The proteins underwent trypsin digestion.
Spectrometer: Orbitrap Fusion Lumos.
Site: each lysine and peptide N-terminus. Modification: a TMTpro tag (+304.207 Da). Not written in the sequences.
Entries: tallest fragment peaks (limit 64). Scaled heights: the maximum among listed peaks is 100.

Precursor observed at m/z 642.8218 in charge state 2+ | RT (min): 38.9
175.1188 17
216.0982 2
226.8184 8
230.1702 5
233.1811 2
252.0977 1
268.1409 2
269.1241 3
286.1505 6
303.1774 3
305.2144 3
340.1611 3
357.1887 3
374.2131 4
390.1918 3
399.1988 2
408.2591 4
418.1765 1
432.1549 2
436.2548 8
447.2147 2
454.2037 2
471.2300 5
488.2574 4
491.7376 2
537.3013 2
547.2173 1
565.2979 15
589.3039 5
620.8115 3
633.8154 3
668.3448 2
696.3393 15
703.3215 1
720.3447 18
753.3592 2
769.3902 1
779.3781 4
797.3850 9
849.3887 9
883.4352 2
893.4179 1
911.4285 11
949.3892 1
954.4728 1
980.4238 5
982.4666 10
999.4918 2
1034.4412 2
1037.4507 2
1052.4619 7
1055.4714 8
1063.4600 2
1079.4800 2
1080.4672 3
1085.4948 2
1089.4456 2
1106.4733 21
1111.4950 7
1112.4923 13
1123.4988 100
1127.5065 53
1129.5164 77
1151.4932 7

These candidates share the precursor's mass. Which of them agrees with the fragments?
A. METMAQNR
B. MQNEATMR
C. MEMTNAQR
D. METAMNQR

Option C, MEMTNAQR. b and y ions with a match: 7 for A, 3 for B, 13 for C and 7 for D.

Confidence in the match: 0.99
Peak annotations:
  175.1188 y1
  303.1774 y2
  374.2131 y3
  488.2574 y4
  589.3039 y5
  720.3447 y6
  849.3887 y7
  436.2548 b1
  565.2979 b2
  696.3393 b3
  797.3850 b4
  911.4285 b5
  982.4666 b6
  286.1505 y2-NH3
  357.1887 y3-NH3
  471.2300 y4-NH3
  703.3215 y6-NH3
  779.3781 b4-H2O
  893.4179 b5-H2O
  408.2591 a1
  537.3013 a2
  668.3448 a3
  769.3902 a4
  883.4352 a5
  954.4728 a6
  633.8154 p-H2O++
  418.1765 MTNA internal
  305.2144 cleaved tag